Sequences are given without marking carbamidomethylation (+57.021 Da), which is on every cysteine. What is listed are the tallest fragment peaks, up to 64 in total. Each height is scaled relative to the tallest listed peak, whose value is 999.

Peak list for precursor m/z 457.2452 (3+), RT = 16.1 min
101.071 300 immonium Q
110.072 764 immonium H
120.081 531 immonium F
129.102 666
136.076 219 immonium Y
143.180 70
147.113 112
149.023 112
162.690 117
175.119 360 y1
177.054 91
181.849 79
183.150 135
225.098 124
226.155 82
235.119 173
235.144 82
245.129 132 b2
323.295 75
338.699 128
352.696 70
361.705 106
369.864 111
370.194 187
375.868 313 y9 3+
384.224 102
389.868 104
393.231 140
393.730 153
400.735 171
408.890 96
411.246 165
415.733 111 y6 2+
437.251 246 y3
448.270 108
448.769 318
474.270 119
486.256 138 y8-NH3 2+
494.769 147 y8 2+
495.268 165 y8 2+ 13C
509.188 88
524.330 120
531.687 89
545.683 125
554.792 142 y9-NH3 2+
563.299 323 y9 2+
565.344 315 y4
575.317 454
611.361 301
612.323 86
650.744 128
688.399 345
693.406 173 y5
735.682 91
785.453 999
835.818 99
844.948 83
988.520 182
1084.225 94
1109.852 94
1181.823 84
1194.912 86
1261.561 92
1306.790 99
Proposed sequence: FPHSAHQKYVR
Match confidence: strong, 90%
Mods: none | Chemical formula: C63H92N20O15 | Precursor error: +6.3 ppm | Bond coverage: 7 of 10 | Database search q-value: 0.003 | Residues whose order the peaks leave open: F1-P2, S4-A5, Y9-V10

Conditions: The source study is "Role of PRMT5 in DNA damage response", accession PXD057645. The specimen is from Homo sapiens. The sample: treatment: untreated. The protein sample was treated with trypsin for digestion. Instrument: Orbitrap Exploris 240; fragmentation: HCD.